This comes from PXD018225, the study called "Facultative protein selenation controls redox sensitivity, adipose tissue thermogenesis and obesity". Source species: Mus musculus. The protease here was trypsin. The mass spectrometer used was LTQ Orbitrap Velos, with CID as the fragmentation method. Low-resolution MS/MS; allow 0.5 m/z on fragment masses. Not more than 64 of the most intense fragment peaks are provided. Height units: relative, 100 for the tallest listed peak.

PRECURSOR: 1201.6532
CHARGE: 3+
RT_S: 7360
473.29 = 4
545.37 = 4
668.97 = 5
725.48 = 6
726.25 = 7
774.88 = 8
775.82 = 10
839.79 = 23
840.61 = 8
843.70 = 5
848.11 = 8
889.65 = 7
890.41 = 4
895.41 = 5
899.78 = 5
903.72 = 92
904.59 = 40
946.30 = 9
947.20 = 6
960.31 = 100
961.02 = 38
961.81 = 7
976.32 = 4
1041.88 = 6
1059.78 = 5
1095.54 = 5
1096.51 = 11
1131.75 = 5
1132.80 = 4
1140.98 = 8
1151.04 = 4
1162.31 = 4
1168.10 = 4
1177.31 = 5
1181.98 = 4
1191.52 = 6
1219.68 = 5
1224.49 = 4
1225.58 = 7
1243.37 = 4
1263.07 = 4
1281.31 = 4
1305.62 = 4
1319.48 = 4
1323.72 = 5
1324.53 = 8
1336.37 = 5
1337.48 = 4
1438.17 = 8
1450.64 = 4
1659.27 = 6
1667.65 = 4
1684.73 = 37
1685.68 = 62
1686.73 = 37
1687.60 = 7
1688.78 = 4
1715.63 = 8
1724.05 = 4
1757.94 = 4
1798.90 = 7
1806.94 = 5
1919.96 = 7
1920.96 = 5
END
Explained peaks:
y9	1095.54
y10 +E	1224.49
y11 +V	1323.72
y14 +PTY	1684.73
y15 2+ +I	899.78
y26 3+	1096.51
b3 +[TMT6plex]-SLD	545.37
b8 2+	668.97
b9 2+ +I	725.48
b11 2+ +VE	839.79
b12 2+ +Q	903.72
b13 2+ +I	960.31
b19 2+	1336.37
y11-H2O	1305.62
Proposed peptide: [TMT6plex]-SLDK[TMT6plex]GTLYIVEQIPTYVEYSDQTNVLR
ID confidence: 90%
Mods: a TMT 6/10/11-plex tag on the N-terminus and a TMT 6/10/11-plex tag on K4; Chemical formula: C157[13C]8H262N36[15N]2O51; Calculated mass: 3601.9285 Da; Bonds covered: 11 of 26; Species: Mus musculus; Measured neutral mass: 3601.938 Da; Residues the ladder does not order: L2-D3, K4-Y8, V10-E11, P14-Y16, S20-R27